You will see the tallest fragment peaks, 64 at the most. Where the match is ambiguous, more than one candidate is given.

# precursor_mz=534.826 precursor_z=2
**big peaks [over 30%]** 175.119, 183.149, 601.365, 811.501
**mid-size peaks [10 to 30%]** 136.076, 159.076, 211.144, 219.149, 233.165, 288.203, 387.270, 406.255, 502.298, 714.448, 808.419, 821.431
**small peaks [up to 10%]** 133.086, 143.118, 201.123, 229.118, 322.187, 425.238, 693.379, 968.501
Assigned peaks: 175.119 = y1, 288.203 = y2, 387.270 = y3, 502.298 = y4, 601.365 = y5, 714.448 = y6, 811.501 = y7, 406.255 = y7²⁺, 159.076 = b2, 183.149 = int(PL-CO), 211.144 = int(PL), 425.238 = int(PLVD)
Call: TGVPLVDVIR, secure
Chemical formula: C48H85N13O14; Bond coverage: 8 of 9; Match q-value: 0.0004; Observed mass: 1067.637 Da; Order taken from the database: T1-G2

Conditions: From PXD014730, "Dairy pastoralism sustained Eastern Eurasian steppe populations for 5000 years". Sample details: organism: Homo sapiens (ancient); material: dental calculus; extract: demineralized, SP3 protein extraction. For digestion, trypsin was used. What were the spectra measured on? Q Exactive.